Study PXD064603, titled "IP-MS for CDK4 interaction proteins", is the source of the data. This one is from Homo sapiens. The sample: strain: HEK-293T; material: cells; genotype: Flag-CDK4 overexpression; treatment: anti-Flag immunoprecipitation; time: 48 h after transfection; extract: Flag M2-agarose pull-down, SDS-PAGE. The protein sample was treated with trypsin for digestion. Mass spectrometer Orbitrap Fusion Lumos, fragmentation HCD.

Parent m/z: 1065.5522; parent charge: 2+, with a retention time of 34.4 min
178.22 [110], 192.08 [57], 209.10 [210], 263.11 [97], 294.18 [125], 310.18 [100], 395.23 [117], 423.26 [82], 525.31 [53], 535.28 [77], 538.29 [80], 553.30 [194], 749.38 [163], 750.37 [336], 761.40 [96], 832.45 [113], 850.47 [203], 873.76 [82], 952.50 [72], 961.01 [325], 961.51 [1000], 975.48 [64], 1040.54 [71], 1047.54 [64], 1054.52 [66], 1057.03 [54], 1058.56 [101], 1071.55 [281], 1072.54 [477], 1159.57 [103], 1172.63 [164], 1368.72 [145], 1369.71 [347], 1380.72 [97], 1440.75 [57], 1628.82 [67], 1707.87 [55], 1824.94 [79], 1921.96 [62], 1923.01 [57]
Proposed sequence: AHPPVTSAPLSPPQPN[Deamidated]DLYK
Match probability: 95%
Other possibilities: none found
Calculated mass: 2129.0793 Da
Bond coverage: 12 of 19
Organism: Homo sapiens
Measured neutral mass: 2129.090 Da
Order not shown by the fragments: A1-H2, P4-V5, T6-S7, P9-L10, P13-Q14, P15-N16, Y19-K20
Fragment assignments: b(2) = 209.10, internal PPV = 294.18, y(2) = 310.18, internal PPVT = 395.23, y(3) = 423.26, y(4) = 538.29, internal PPVTSA = 553.30, y(6) = 750.37, b(8) = 761.40, y(18)-H2O(2+) = 952.50, y(18)(2+) = 961.51, y(8) = 975.48, b(11)-H2O = 1040.54, y(9)-H2O = 1054.52, prec-NH3(2+) = 1057.03, b(11) = 1058.56, y(9) = 1072.54, y(10) = 1159.57, y(12) = 1369.71, b(14) = 1380.72, y(13) = 1440.75, y(15) = 1628.82, y(17) = 1824.94, y(18) = 1921.96